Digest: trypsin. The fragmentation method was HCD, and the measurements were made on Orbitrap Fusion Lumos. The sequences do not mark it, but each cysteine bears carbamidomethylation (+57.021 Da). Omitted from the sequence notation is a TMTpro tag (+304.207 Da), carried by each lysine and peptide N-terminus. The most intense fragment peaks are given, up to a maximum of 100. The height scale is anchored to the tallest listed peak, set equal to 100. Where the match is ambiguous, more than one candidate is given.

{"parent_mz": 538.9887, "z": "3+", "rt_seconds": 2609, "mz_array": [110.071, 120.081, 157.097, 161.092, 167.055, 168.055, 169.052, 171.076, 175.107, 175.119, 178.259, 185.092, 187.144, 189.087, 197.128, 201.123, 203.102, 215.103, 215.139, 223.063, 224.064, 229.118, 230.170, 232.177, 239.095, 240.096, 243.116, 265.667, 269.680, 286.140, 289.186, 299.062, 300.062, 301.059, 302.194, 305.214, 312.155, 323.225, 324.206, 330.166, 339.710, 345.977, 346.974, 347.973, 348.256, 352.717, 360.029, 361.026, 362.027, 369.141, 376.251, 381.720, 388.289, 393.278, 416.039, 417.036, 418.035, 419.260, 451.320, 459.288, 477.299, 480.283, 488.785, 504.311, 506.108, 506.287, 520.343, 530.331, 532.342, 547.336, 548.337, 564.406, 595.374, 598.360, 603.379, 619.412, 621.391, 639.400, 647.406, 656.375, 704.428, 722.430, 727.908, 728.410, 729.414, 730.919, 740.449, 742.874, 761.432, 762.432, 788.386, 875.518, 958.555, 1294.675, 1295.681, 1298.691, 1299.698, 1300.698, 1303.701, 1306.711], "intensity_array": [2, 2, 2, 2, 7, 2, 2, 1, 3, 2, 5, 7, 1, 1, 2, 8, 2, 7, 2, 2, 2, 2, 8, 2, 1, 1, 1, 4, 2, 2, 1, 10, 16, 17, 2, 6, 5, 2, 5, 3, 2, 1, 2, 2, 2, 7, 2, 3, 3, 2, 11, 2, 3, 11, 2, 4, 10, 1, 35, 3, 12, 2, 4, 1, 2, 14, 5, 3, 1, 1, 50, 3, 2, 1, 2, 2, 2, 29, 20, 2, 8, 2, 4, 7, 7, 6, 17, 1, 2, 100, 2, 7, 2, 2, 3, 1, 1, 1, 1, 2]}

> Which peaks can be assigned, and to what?
y1 +K: 451.32
y2^2 +S: 269.68
y3 +T: 639.40
y4 +T: 740.45
b1 +A: 376.25
b2 +T: 477.30
b3 +A: 548.34
b4 +V: 647.41
b5 +D: 762.43
b6 +I: 875.52
y3-H2O: 621.39
b2-H2O: 459.29
b3-H2O: 530.33
b7-H2O: 958.56
a1: 348.26
a3: 520.34
a4: 619.41
int. TS-CO: 161.09
int. TS-H2O: 171.08
int. TT-CO: 175.11
int. TT-H2O: 185.09
int. IT-CO: 187.14
int. TS: 189.09
int. IT-H2O: 197.13
int. DI-CO: 201.12
int. TT: 203.10
int. VD: 215.10
int. IT: 215.14
int. DI: 229.12
int. AVD: 286.14
int. DIT-H2O: 312.16
int. DIT: 330.17
tag ion: 305.21

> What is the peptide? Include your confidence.
ATAVDITTSK (firm)

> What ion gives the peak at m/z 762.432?
m/z 762.432 is identified as b5, representing the first 5 residues (ATAVD), charge 1+.